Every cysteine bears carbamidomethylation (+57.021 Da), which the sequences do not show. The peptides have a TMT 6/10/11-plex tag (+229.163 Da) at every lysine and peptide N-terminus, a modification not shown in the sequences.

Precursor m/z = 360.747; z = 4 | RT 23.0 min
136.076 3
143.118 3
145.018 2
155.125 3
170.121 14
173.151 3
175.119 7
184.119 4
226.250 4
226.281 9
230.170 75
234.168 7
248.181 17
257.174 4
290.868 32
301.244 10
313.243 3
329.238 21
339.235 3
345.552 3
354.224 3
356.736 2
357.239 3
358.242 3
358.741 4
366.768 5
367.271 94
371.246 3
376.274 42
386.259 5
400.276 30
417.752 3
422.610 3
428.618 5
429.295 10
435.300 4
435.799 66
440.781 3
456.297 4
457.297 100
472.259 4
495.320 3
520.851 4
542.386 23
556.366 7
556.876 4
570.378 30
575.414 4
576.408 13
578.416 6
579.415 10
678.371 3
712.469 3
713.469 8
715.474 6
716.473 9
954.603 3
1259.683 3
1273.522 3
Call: VAGIHKK
Confidence: very high
Modifications: only the fixed ones | Calculated mass: 1438.9593 Da | Cleavages seen: 6 of 6 | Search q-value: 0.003 | Precursor neutral mass: 1438.959 Da | Order not fixed by the main ion series: none
Labelled peaks: 457.297 [b3], 367.271 [y2++], 230.170 [intact tag], 435.799 [y3++], 376.274 [y1], 290.868 [y3+++], 400.276 [b2], 570.378 [b4], 542.386 [a4], 329.238 [b1], 301.244 [a1], 429.295 [a3], 556.366 [y6++], 520.851 [y5++], 354.224 [b5++], 371.246 [y6+++], 495.320 [internal-HK]

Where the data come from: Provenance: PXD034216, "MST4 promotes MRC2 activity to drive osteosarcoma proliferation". Biological source: Homo sapiens. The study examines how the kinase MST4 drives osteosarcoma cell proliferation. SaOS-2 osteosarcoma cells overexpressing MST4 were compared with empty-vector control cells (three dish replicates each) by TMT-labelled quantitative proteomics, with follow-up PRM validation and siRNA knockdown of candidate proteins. Conditions of this sample: strain: SaOS-2; material: osteosarcoma cells; tmt mix: MST4 overexpression and empty vector control, three replicates each. The protease used was trypsin. Note that the data were acquired on Orbitrap Fusion with HCD fragmentation.